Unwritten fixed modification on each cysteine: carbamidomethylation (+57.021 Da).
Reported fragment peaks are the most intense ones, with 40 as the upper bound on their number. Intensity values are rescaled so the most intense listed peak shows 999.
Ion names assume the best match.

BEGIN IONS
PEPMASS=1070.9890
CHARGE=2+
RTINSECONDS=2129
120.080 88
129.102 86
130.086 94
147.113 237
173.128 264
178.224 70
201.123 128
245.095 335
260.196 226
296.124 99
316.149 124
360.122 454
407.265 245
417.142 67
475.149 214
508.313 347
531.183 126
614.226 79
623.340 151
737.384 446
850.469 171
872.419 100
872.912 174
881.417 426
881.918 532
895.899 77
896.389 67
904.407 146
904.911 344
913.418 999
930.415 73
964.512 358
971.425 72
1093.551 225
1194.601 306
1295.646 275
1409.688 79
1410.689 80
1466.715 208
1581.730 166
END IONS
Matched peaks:
  147.11 y(1) +K
  260.20 y(2) +I
  407.27 y(3) +F
  508.31 y(4) +T
  623.34 y(5) +D
  737.38 y(6) +N
  850.47 y(7) +I
  964.51 y(8) +N
  1093.55 y(9) +E
  1194.60 y(10) +T
  1295.65 y(11) +T
  1409.69 y(12) +N
  1466.72 y(13) +G
  1581.73 y(14) +D
  913.42 y(16)^2 +PM[+15.9949]
  201.12 b(2) +SI
  316.15 b(3) +D
  129.10 y(1)-H2O
  130.09 y(1)-NH3
  881.42 y(16)-CH4SO^2
  904.41 y(16)-H2O^2
  904.91 y(16)-NH3^2
  173.13 a(2)
  245.10 internal PM[+15.9949]
  360.12 internal DPM[+15.9949]
  417.14 internal PM[+15.9949]DG
  475.15 internal DPM[+15.9949]D
  531.18 internal PM[+15.9949]DGN
  120.08 immonium F
  881.92 y(16)-CH4SO^2 isotope
  1410.69 y(12) isotope
Peptide: SIDPM[+15.9949]DGNTTENINDTFIK, probability 99%
Elemental formula: C89H141N23O36S; Error: +0.2 ppm; Intensity explained: 91%

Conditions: Sample details: run type: standard; material: synthetic tryptic peptide pool. Which instrument and fragmentation? Orbitrap Fusion ETD and HCD. The sample consists of synthetic peptides.